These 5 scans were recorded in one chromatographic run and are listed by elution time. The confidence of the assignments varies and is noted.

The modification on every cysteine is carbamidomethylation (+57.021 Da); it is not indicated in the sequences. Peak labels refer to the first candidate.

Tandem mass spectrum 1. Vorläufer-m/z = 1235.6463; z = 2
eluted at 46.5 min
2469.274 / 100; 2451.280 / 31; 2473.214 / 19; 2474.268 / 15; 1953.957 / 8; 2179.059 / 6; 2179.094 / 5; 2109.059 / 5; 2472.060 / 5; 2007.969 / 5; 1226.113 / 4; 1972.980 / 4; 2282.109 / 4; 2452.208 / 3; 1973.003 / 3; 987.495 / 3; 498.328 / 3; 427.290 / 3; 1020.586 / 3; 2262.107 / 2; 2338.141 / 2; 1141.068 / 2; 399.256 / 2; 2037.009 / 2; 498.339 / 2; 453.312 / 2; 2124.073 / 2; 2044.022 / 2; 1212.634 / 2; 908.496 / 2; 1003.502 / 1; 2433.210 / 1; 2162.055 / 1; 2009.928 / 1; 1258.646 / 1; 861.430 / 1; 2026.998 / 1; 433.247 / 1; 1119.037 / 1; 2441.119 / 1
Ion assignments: y18 1972.980, b5 498.328, b4 427.290, y19 2044.022, b12 1212.634, y8 1003.502, y11 1258.646, y19-NH3 2026.998
Putative IDs:
1) TLIVAPQ(+0.98)TAGCVGVVPMQCLQVK | toss-up, 55%
2) none of these | toss-up, 45%

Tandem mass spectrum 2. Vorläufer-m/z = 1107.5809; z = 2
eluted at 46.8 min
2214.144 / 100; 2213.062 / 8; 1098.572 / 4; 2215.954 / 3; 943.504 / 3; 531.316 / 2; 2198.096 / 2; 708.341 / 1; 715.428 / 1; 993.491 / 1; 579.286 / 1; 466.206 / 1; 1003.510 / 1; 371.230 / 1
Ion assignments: precursor 2214.144, precursor-H2O^2 1098.572, y17^2 943.504, y5 531.316, b6 708.341, y7 715.428, b5 579.286, b4 466.206
Putative IDs:
1) VNDHLQ(+0.98)TNVSNIYAIGDVIK | likely, 65%
2) VNDHLQTNVSN(+0.98)IYAIGDVIK | long shot, 10%
3) VNDHLQTNVSNIYAIGDVIK picked at isotope +1 | long shot, 5%
4) VNDHLQTN(+0.98)VSNIYAIGDVIK | long shot, 5%

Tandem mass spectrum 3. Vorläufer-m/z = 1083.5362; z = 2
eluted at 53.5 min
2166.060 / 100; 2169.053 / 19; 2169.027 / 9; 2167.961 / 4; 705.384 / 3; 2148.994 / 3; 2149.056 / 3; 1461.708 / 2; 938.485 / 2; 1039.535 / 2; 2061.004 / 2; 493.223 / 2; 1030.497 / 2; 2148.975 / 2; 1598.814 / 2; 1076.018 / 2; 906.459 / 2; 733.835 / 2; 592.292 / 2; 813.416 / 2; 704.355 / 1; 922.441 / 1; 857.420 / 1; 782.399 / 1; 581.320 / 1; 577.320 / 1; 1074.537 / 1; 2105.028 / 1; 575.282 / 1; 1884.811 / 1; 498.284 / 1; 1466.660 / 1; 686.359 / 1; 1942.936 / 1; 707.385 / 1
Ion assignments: b6 705.384, y9 938.485, y10 1039.535, b4 493.223, b8 906.459, y7 782.399, precursor-NH3^2 1074.537
Putative IDs:
1) IYTDLVNSGYTGVQATYTAK picked at isotope +1 | toss-up, 40%
2) IYTDLVN(+0.98)SGYTGVQATYTAK | long shot, 35%
3) none of these | long shot, 25%

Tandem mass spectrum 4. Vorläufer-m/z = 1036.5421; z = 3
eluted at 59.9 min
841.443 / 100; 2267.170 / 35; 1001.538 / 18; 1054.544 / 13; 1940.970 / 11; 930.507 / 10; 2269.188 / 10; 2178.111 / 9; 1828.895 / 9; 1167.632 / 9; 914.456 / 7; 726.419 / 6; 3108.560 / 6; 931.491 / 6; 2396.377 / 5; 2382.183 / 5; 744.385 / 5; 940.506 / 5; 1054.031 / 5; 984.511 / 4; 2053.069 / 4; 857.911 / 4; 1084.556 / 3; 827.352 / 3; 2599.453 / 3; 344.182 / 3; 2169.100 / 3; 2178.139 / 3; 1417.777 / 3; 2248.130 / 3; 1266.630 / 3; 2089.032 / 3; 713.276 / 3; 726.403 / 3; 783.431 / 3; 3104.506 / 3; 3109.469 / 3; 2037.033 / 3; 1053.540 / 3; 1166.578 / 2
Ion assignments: y7 841.443, b22 2267.170, b10 1001.538, y9 1054.544, b19 1940.970, b9 930.507, y20 2178.111, y10 1167.632, b7 726.419, y22 2382.183, y6 744.385, y8 940.506, y19^2 1054.031, b10-NH3 984.511, internal LTE 344.182, y19-H2O 2089.032, b8 783.431, b20-NH3 2037.033
Putative IDs:
1) AIINSNLGFAPSNN(+0.98)GENIILNVPPLTEER | likely, 65%
2) AIINSNLGFAPSN(+0.98)NGENIILNVPPLTEER | long shot, 15%
3) AIINSNLGFAPSNNGEN(+0.98)IILNVPPLTEER | long shot, 10%

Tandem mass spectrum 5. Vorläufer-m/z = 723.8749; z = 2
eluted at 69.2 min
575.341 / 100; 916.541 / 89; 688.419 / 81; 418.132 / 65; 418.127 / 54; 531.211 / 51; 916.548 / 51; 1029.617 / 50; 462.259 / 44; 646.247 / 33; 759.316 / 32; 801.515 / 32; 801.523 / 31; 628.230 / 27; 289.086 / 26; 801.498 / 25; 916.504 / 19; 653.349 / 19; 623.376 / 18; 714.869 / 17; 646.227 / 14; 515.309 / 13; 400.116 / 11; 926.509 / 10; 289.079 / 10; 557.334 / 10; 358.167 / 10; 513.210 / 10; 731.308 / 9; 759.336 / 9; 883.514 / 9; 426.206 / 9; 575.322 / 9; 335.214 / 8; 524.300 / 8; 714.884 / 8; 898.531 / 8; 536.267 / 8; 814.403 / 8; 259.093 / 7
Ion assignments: y5 575.341, y8 916.541, y6 688.419, b3 418.127, b4 531.211, y9 1029.617, y4 462.259, b5 646.247, b6 759.316, y7 801.515, b5-H2O 628.230, b2 289.086, precursor-H2O^2 714.869, y9^2 515.309, b3-H2O 400.116, y5-H2O 557.334, b4-H2O 513.210, y8-H2O 898.531, internal EE 259.093
Putative IDs:
1) (+27.99)-MEELDLILESVK | very likely, 85%
2) none of these | long shot, 15%
Chemical formula: C63H107N13O23S
Calculated monoisotopic mass: 1445.7323 Da

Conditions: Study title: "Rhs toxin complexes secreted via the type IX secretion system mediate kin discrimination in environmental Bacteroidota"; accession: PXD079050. Sample: Chryseobacterium nematophagum. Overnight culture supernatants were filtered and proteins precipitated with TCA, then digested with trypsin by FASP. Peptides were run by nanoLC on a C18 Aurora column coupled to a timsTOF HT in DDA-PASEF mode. Protease for the digest: trypsin. These spectra were measured on timsTOF HT.